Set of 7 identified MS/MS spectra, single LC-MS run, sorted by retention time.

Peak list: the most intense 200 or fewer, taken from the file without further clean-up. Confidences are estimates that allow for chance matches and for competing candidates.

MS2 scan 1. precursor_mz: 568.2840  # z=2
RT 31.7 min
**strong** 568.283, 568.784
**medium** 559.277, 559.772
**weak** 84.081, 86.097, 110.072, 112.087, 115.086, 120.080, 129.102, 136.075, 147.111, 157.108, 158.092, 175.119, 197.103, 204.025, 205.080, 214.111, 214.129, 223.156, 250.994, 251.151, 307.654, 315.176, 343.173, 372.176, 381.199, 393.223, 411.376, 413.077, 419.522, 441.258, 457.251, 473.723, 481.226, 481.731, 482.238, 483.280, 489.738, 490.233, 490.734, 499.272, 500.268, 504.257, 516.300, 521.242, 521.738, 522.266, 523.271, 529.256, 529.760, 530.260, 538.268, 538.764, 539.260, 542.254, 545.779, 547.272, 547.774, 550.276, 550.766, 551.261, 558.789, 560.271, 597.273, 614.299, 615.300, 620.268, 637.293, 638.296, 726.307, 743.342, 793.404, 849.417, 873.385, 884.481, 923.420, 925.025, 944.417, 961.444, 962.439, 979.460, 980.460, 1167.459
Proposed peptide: GRERDEFAR 0.98
Precursor mass error: +0.4 ppm; Protein match: G patch domain-containing protein 1 (GPATCH1, Q9BRR8)
Assignments:
112.087	immonium R-NH3
120.080	immonium F
157.108	y1-H2O
158.092	y1-NH3
175.119	y1
197.103	b2-NH3
214.129	b2
307.654	b5^2
315.176	a3
343.173	b3
372.176	b6^2
393.223	y3
481.226	b8^2
481.731	b8^2 isotope
499.272	b4
504.257	y4-H2O
522.266	y4
523.271	y4 isotope
559.277	p-H2O^2
559.772	p-NH3^2
560.271	p-NH3^2 isotope
568.283	p^2
568.784	p^2 isotope
597.273	b5-NH3
614.299	b5
615.300	b5 isotope
620.268	y5-NH3
637.293	y5
638.296	y5 isotope
743.342	b6
873.385	b7-NH3
944.417	b8-NH3
961.444	b8
962.439	b8 isotope

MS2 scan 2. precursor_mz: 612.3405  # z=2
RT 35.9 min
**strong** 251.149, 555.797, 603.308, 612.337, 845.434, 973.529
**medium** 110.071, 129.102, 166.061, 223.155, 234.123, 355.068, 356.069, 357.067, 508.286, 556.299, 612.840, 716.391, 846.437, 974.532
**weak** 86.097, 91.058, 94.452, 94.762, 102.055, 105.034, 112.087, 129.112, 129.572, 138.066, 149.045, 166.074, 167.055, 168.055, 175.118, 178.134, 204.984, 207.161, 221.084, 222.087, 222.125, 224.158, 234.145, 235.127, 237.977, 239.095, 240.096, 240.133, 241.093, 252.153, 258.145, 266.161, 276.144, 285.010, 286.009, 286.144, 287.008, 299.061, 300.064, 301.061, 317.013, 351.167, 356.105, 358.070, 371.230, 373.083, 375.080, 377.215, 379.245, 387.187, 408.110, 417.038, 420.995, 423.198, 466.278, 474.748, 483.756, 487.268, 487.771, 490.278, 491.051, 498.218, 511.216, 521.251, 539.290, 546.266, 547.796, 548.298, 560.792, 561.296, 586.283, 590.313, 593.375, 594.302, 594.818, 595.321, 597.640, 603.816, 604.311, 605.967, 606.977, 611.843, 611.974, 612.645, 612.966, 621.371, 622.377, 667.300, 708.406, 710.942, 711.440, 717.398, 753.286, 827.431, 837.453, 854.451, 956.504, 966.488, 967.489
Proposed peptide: LHKEIPETTR 0.99
Precursor mass error: -0.4 ppm
Assignments:
86.097	immonium L/I
102.055	immonium E
110.071	immonium H
112.087	immonium R-NH3
129.112	immonium R
175.118	y1
223.155	a2
224.158	a2 isotope
240.133	internal KE-H2O
251.149	b2
252.153	b2 isotope
258.145	internal KE
266.161	internal HK
371.230	internal KEI
377.215	y3
379.245	b3
487.268	y8^2
487.771	y8^2 isotope
490.278	b4-H2O
508.286	b4
555.797	y9^2
556.299	y9^2 isotope
586.283	y5-NH3
593.375	a5
603.308	y5
604.311	y5 isotope
612.337	p^2
612.840	p^2 isotope
621.371	b5
622.377	b5 isotope
716.391	y6
717.398	y6 isotope
827.431	y7-H2O
845.434	y7
846.437	y7 isotope
956.504	y8-NH3
973.529	y8
974.532	y8 isotope

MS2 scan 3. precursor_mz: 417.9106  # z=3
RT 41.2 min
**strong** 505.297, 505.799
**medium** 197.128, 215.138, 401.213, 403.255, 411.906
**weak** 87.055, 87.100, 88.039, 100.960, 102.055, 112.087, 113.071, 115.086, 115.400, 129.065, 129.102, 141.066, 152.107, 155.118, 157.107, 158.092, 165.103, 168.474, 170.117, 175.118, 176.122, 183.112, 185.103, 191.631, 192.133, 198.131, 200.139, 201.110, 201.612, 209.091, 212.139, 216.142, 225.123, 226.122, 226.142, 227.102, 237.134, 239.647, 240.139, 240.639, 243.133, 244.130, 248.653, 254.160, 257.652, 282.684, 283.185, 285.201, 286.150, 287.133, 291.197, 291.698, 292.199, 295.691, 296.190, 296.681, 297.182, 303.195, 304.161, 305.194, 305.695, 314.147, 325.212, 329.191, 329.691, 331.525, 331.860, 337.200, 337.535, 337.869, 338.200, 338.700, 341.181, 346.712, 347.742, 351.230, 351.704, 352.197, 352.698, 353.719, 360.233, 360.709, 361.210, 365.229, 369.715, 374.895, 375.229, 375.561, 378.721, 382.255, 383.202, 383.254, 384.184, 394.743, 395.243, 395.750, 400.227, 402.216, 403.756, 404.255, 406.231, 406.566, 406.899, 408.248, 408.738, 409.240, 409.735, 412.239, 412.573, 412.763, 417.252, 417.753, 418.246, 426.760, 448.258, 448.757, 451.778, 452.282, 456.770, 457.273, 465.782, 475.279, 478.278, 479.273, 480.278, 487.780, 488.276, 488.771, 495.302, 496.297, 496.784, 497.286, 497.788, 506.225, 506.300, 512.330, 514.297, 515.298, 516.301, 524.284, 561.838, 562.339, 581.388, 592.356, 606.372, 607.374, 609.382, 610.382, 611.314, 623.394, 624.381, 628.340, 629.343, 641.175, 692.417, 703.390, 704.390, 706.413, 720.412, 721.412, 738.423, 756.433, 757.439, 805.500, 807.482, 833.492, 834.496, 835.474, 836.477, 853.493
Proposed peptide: ELPRKNLPER 0.99
Precursor mass error: +0.4 ppm
Assignments:
87.055	immonium N
102.055	a1
112.087	immonium R-NH3
157.107	y1-H2O
158.092	y1-NH3
175.118	y1
176.122	y1 isotope
201.110	y3^2
201.612	y3^2 isotope
209.091	internal PE-H2O
215.138	a2
216.142	a2 isotope
225.123	b2-H2O
227.102	internal PE
243.133	b2
254.160	internal PR
257.652	y4^2
285.201	internal RK
286.150	y2-H2O
287.133	y2-NH3
304.161	y2
337.200	y8^3
337.535	y8^3 isotope
337.869	y8^3 2nd isotope
360.709	b6-H2O^2
361.210	b6-H2O^2 isotope
369.715	b6^2
374.895	y9^3
375.229	y9^3 isotope
375.561	y9^3 2nd isotope
378.721	y6^2
382.255	internal PRK
383.202	y3-H2O
384.184	y3-NH3
401.213	y3
402.216	y3 isotope
411.906	p-H2O^3
412.239	p-H2O^3 isotope
412.573	p-H2O^3 2nd isotope
448.258	y7-NH3^2
448.757	y7-NH3^2 isotope
456.770	y7^2
457.273	y7^2 isotope
465.782	b8-H2O^2
478.278	b4-H2O
496.297	y8-H2O^2
496.784	y8-NH3^2
497.286	y8-NH3^2 isotope
497.788	y8-NH3^2 2nd isotope
505.297	y8^2
505.799	y8^2 isotope
506.300	y8^2 2nd isotope
512.330	internal RKNL
514.297	y4
515.298	y4 isotope
516.301	y4 2nd isotope
561.838	y9^2
562.339	y9^2 isotope
606.372	b5-H2O
607.374	b5-H2O isotope
609.382	internal PRKNL
610.382	internal PRKNL isotope
611.314	y5-NH3
624.381	b5
628.340	y5
629.343	y5 isotope
720.412	b6-H2O
721.412	b6-H2O isotope
738.423	b6
756.433	y6
757.439	y6 isotope
833.492	b7-H2O
834.496	b7-H2O isotope

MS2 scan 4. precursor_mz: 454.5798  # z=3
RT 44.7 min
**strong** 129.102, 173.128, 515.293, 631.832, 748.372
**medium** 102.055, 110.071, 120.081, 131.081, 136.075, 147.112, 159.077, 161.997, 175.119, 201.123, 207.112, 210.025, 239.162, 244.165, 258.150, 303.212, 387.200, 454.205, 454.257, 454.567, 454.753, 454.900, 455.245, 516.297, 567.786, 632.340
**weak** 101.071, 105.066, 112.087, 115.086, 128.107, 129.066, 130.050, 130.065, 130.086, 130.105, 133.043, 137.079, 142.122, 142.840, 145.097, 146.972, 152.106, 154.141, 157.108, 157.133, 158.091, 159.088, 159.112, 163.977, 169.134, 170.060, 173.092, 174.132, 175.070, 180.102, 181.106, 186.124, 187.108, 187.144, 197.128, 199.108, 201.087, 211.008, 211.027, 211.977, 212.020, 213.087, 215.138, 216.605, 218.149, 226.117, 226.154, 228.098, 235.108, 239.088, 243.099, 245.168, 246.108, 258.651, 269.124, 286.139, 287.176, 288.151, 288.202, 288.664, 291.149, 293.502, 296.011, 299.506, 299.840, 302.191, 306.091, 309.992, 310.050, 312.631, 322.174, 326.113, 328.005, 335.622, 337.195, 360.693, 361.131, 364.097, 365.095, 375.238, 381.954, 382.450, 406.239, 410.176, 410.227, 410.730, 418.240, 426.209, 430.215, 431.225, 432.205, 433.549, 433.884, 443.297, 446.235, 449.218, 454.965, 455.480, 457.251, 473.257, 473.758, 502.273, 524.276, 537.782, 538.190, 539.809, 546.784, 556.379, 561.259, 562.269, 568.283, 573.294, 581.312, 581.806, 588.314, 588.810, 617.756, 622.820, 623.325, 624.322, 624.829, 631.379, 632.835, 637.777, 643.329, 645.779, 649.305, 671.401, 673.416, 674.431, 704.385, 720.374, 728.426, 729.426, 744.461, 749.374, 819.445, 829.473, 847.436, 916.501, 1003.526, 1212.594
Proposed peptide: TVSASSTGDLPKAK 0.90
Precursor mass error: -1.6 ppm; Protein match: SRSF protein kinase 2 (SRPK2, P78362)
Assignments:
129.102	y1-H2O
130.086	y1-NH3
147.112	y1
173.128	a2
174.132	a2 isotope
201.123	b2
218.149	y2
288.151	b3
406.239	y8-H2O^2
443.297	y4
502.273	y10^2
537.782	y11^2
556.379	y5
581.312	y12^2
671.401	y6
728.426	y7
729.426	y7 isotope
829.473	y8
916.501	y9
1003.526	y10

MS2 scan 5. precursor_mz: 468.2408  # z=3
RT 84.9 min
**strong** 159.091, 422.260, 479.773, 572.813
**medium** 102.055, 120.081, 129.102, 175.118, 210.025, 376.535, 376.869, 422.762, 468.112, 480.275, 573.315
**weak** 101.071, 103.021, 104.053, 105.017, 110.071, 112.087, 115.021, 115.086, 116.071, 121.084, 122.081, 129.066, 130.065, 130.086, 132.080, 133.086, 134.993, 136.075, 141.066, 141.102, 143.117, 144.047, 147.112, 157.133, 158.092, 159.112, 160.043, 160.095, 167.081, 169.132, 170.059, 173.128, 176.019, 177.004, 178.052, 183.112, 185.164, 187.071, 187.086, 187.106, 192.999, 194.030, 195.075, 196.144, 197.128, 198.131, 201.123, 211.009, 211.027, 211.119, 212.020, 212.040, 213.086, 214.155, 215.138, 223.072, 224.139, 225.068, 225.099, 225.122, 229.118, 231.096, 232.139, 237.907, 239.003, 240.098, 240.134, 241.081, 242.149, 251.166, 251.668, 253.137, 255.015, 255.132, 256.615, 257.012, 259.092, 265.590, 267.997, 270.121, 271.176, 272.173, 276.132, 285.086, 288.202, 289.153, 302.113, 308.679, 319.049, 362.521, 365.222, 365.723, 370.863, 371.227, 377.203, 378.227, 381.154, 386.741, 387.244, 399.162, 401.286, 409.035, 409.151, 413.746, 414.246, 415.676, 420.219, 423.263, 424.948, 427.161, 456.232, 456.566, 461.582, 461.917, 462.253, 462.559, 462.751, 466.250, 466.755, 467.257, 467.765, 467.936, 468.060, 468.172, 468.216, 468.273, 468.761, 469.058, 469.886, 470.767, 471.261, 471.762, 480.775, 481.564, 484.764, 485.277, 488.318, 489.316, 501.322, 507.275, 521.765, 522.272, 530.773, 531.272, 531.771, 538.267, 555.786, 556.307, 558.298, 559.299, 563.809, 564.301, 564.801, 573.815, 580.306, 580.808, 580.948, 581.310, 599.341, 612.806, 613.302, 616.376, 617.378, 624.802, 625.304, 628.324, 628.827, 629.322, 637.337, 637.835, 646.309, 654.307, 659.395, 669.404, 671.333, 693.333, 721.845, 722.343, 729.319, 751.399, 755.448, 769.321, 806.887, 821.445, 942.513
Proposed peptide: EEWDARQSIIR 0.99
Precursor mass error: +0.4 ppm; Protein match: ADP-ribosylation factor-like protein 6-interacting protein 4 (ARL6IP4, Q66PJ3)
Assignments:
101.071	immonium Q
102.055	a1
112.087	immonium R-NH3
158.092	y1-NH3
159.091	immonium W
160.095	immonium W isotope
173.128	internal SI-CO
175.118	y1
183.112	internal SI-H2O
187.071	internal DA
201.123	internal SI
231.096	a2
241.081	b2-H2O
259.092	b2
271.176	y2-NH3
288.202	y2
302.113	internal WD
378.227	y6-NH3^2
386.741	y6^2
387.244	y6^2 isotope
401.286	y3
413.746	y7-NH3^2
414.246	y7-NH3^2 isotope
422.260	y7^2
422.762	y7^2 isotope
423.263	y7^2 2nd isotope
427.161	b3-H2O
462.559	p-NH3^3
470.767	y8-H2O^2
471.261	y8-NH3^2
471.762	y8-NH3^2 isotope
479.773	y8^2
480.275	y8^2 isotope
480.775	y8^2 2nd isotope
488.318	y4
563.809	y9-H2O^2
564.301	y9-NH3^2
564.801	y9-NH3^2 isotope
572.813	y9^2
573.315	y9^2 isotope
573.815	y9^2 2nd isotope
616.376	y5
617.378	y5 isotope
628.324	y10-H2O^2
628.827	y10-H2O^2 isotope
637.337	y10^2
637.835	y10^2 isotope
755.448	y6-NH3
769.321	b6-H2O

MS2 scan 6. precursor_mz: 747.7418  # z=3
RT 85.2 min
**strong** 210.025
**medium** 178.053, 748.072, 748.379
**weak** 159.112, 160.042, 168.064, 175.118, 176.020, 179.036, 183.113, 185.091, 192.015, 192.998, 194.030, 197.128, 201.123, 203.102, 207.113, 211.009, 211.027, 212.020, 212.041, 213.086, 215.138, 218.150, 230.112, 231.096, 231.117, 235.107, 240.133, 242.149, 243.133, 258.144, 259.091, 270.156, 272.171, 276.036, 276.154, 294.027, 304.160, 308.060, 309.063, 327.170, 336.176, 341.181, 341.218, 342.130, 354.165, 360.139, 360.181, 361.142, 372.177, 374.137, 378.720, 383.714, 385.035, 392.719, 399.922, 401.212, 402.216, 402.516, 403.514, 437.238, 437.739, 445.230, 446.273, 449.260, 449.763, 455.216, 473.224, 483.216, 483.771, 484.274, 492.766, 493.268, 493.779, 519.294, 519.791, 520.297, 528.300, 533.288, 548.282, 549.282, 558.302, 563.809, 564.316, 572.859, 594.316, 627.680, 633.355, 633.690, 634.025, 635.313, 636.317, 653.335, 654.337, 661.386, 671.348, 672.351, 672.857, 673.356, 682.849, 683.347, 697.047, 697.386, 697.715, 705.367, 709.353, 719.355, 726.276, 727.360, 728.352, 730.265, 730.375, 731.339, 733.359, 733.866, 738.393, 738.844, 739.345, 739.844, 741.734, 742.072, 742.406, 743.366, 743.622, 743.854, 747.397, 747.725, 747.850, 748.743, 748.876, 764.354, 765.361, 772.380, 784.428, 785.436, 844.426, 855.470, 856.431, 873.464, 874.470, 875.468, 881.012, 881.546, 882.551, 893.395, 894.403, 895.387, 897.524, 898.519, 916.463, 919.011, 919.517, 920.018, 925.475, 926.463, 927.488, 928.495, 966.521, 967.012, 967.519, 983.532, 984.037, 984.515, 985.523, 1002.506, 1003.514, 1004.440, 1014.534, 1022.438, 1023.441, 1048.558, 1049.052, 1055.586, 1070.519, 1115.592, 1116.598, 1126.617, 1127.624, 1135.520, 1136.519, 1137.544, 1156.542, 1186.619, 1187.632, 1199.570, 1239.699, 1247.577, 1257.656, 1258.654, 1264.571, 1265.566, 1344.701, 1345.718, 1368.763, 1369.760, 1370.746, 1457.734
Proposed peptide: APDPRRPPEVASAIQPTPVSR 0.90
Precursor mass error: +0.4 ppm; Protein match: Pro-interleukin-16 (Il16, O54824)
Assignments:
175.118	y1
383.714	y7-H2O^2
392.719	y7^2
449.260	y8^2
449.763	y8^2 isotope
519.294	y10-H2O^2
519.791	y10-H2O^2 isotope
520.297	y10-H2O^2 2nd isotope
528.300	y10^2
558.302	b10^2
563.809	y11^2
564.316	y11^2 isotope
672.857	b13^2
741.734	p-H2O^3
742.072	p-NH3^3
742.406	p-NH3^3 isotope
784.428	y7
785.436	y7 isotope
1055.586	y10
1115.592	b10
1116.598	b10 isotope
1126.617	y11
1127.624	y11 isotope
1186.619	b11
1187.632	b11 isotope
1344.701	b13

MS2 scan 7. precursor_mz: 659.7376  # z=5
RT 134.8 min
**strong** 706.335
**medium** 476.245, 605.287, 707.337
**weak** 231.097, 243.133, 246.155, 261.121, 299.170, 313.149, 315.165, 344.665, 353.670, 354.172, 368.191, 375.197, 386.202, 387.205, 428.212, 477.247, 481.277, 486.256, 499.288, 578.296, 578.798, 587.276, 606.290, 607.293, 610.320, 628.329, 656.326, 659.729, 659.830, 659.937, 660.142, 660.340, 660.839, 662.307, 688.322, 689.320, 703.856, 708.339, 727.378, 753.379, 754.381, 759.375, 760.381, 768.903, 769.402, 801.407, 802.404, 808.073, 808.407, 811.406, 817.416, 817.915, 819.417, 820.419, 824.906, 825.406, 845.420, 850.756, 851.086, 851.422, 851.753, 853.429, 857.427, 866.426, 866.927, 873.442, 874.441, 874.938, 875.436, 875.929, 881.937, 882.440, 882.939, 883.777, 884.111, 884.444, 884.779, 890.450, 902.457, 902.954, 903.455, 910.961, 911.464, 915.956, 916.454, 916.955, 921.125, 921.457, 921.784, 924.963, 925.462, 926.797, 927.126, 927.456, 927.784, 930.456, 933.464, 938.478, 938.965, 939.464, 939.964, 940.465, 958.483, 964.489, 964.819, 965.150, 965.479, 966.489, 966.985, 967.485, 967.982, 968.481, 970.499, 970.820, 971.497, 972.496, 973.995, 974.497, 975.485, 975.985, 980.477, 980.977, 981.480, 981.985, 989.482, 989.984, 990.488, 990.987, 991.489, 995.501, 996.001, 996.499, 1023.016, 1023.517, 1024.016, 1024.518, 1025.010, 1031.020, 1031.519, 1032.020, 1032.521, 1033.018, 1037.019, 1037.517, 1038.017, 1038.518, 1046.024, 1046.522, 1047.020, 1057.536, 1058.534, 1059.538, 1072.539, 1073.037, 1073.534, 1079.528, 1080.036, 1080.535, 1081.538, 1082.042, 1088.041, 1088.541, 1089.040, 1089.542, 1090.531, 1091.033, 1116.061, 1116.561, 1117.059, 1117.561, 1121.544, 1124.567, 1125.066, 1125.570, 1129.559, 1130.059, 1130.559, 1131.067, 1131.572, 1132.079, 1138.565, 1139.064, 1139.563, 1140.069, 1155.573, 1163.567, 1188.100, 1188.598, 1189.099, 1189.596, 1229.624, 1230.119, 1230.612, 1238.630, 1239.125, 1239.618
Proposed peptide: TVNALEVELQAQHNLRDSLENTLTETEAR 0.99
Precursor mass error: +0.9 ppm
Assignments:
231.097	internal TE
243.133	internal LE
246.155	y2
299.170	internal NAL
315.165	b3
344.665	y6-H2O^2
353.670	y6^2
354.172	y6^2 isotope
368.191	b4-H2O
375.197	y3
386.202	b4
387.205	b4 isotope
428.212	internal NALE
476.245	y4
477.247	y4 isotope
481.277	b5-H2O
499.288	b5
587.276	y5-H2O
605.287	y5
606.290	y5 isotope
607.293	y5 2nd isotope
610.320	b6-H2O
628.329	b6
656.326	p-NH3^5
688.322	y6-H2O
689.320	y6-H2O isotope
706.335	y6
707.337	y6 isotope
708.339	y6 2nd isotope
801.407	y7-H2O
819.417	y7
820.419	y7 isotope
874.441	y15^2
874.938	y15^2 isotope
875.436	y15^2 2nd isotope
902.457	y8-H2O
903.455	y8-H2O isotope
966.489	b17^2
966.985	b17^2 isotope
967.485	b17^2 2nd isotope
967.982	b17^2 3rd isotope
1090.531	y19-H2O^2
1091.033	y19-H2O^2 isotope
1188.100	b21^2
1188.598	b21^2 isotope
1189.099	b21^2 2nd isotope
1189.596	b21^2 3rd isotope
1229.624	b22-H2O^2
1230.119	b22-H2O^2 isotope
1230.612	b22-H2O^2 2nd isotope
1238.630	b22^2
1239.125	b22^2 isotope
1239.618	b22^2 2nd isotope

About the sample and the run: Species listed for the study: Homo sapiens and Mus musculus. Digestion protease: trypsin. Instrument for these spectra: Q Exactive.